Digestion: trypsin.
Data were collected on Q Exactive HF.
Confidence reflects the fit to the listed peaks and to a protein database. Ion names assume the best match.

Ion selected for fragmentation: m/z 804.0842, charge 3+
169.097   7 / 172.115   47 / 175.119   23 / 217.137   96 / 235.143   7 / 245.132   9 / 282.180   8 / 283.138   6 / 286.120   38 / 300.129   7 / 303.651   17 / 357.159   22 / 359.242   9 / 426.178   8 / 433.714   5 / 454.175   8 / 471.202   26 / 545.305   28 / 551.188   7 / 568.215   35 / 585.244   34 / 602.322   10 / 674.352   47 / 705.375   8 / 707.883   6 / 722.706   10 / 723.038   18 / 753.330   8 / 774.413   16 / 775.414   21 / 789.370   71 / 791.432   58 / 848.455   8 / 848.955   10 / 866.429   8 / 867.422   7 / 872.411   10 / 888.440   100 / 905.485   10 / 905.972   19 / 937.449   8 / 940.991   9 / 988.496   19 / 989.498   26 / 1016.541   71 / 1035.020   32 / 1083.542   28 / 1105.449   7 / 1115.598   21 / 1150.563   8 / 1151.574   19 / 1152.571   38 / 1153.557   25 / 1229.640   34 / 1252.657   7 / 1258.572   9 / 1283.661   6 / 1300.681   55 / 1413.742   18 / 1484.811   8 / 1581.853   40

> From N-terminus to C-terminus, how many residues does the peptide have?
23 residues in total.

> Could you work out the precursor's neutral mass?
2409.231 Da [(m/z − 1.00728) × 3].

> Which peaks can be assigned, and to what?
{"y1 +R": 175.12, "y3 +IA": 359.24, "y5 +GE": 545.31, "y6 +E": 674.35, "y7 +D": 789.37, "y8 +V": 888.44, "y9 +K": 1016.54, "y10 +V": 1115.60, "y11 +N": 1229.64, "y12 +A": 1300.68, "y13 +L": 1413.74, "y14 +A": 1484.81, "y15 +P": 1581.85, "y15^2": 791.43, "y16^2 +N": 848.46, "y17^2 +N": 905.49, "y18^2 +A": 940.99, "y20^2 +GM": 1035.02, "y21^2 +P": 1083.54, "y21^3": 722.71, "b2 +MI": 245.13, "y12-NH3": 1283.66, "a2": 217.14, "internal PA": 169.10, "internal PAL": 282.18, "internal NPA": 283.14, "internal PGM": 286.12, "internal ANN": 300.13, "internal PGMA": 357.16, "internal PGMAN": 471.20, "internal PGMANN": 585.24, "y21^3+i": 723.04, "y16^2+i": 848.96}

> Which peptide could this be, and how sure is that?
MIPGMANNPALANVKVDEGEIAR
Posterior probability: 0.90